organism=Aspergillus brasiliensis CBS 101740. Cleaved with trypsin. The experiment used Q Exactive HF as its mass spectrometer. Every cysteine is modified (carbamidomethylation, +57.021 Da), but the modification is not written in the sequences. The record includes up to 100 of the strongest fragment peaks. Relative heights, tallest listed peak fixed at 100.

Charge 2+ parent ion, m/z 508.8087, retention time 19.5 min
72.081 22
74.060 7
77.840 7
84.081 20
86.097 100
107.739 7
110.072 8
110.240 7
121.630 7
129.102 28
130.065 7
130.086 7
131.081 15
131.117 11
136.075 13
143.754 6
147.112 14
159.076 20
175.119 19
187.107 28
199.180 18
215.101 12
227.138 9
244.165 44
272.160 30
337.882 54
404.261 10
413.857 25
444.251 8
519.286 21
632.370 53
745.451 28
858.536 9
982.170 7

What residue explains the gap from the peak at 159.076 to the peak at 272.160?
That is a gap of 113.084, so it matches leucine or isoleucine (L/I) (residue mass 113.084).

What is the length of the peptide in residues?
A total of 9 residues.

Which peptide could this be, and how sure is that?
SALILDKTR
How sure: 99%

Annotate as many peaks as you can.
y1 (175.119) | y3 (404.261) | y4 (519.286) | y5 (632.370) | y6 (745.451) | y7 (858.536) | b2 (159.076) | b3 (272.160) | a2 (131.081) | a3 (244.165) | immonium T (74.060) | immonium K-NH3 (84.081) | immonium L/I (86.097)

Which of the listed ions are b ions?
b2 and b3.